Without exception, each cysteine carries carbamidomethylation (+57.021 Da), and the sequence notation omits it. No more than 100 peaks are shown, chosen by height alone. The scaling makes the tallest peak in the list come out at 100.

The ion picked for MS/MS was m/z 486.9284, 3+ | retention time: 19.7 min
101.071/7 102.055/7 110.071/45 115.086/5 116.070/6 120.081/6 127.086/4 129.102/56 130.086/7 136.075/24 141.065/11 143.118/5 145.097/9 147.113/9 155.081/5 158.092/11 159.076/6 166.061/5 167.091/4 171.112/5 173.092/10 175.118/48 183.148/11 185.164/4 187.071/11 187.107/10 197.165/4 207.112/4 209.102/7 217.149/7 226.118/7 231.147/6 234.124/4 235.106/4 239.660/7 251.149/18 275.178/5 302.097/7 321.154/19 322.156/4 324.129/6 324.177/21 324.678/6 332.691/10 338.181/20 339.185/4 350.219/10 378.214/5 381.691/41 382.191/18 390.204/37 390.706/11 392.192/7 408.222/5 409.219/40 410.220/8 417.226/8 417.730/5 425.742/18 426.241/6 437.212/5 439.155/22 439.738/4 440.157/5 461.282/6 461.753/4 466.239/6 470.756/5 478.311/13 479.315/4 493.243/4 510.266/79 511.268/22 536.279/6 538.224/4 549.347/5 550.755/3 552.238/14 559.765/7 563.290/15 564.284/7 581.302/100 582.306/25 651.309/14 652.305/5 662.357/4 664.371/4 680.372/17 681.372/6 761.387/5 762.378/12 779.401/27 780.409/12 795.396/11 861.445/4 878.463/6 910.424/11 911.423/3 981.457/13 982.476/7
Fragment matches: 175.118 y1; 338.181 y2; 409.219 y3; 510.266 y4; 581.302 y5; 680.372 y6; 795.396 y7; 910.424 y8; 981.457 y9; 559.765 y10^2; 478.311 b4; 239.660 b4^2; 549.347 b5; 275.178 b5^2; 664.371 b6; 332.691 b6^2; 779.401 b7; 390.204 b7^2; 878.463 b8; 439.738 b8^2; 158.092 y1-NH3; 321.154 y2-NH3; 392.192 y3-NH3; 493.243 y4-NH3; 563.290 y5-H2O; 662.357 y6-H2O; 550.755 y10-H2O^2; 461.282 b4-NH3; 231.147 b4-NH3^2; 324.177 b6-NH3^2; 761.387 b7-H2O; 762.378 b7-NH3; 381.691 b7-NH3^2; 861.445 b8-NH3; 143.118 int. VA-CO; 145.097 int. AT-CO; 155.081 int. AT-H2O; 159.076 int. AD-CO; 171.112 int. VA; 173.092 int. AT; 187.071 int. AD; 207.112 int. AY-CO; 209.102 int. HA; 235.106 int. AY; 251.149 int. LH; 302.097 int. ADD; 324.129 int. HAD; 350.219 int. VLH; 437.212 int. LHAD; 439.155 int. HADD; 110.071 H immonium; 136.075 Y immonium; 322.156 y2-NH3 isotope; 324.678 b6-NH3^2 isotope; 339.185 y2 isotope; 382.191 b7-NH3^2 isotope; 390.706 b7^2 isotope; 410.220 y3 isotope; 440.157 int. HADD isotope; 479.315 b4 isotope; 511.268 y4 isotope; 582.306 y5 isotope; 681.372 y6 isotope; 780.409 b7 isotope; 911.423 y8 isotope
Possible identities:
  KVLHADDVATAYR (confident)
Modifications: none; Molecular formula: C64H103N19O20; Theoretical neutral mass: 1457.7627 Da; Error: +0.5 ppm; Matched intensity: 76%; Bond coverage: 10 of 12; From protein: biotin carboxylase (PTTT1_LOCUS32699, A0A8J9T785); Residues whose order the peaks leave open: K1-L3

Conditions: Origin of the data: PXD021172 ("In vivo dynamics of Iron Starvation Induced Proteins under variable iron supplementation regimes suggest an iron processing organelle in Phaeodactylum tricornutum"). The sample was prepared from Phaeodactylum tricornutum. Conditions of this sample: material: cells. Proteolysis: trypsin. The spectra were recorded on Q Exactive Plus.